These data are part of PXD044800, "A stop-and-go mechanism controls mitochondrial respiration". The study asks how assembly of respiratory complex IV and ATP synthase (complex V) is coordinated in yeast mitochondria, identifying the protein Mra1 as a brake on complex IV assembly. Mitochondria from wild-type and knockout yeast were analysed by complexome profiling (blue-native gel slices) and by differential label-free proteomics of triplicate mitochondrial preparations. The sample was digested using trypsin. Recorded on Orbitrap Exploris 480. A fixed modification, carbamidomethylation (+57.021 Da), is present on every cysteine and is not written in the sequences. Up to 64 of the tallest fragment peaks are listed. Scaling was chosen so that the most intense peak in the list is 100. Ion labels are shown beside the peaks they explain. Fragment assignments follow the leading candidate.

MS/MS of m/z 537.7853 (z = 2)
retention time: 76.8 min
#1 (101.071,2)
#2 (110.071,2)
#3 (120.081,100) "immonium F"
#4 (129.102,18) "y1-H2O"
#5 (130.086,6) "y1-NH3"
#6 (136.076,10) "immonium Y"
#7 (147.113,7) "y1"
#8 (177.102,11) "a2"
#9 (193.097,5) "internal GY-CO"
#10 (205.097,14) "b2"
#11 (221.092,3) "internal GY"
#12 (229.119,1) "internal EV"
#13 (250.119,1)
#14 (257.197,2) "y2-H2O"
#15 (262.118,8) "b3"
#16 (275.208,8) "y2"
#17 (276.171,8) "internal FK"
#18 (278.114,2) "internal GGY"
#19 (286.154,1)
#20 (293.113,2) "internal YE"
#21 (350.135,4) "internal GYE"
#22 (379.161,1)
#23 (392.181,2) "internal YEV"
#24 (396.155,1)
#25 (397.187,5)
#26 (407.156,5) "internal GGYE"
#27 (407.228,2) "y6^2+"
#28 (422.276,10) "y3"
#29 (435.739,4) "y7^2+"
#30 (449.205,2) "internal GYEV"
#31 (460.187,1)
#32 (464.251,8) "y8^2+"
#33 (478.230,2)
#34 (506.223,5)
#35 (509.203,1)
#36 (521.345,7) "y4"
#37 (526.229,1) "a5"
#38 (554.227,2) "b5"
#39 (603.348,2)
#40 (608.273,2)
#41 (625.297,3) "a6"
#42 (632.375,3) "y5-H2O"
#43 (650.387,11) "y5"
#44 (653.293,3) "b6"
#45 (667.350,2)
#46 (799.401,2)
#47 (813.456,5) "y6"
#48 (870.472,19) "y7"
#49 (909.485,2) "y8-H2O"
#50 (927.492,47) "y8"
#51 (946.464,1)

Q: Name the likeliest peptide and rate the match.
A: FGGYEVFKK
P(correct): 0.99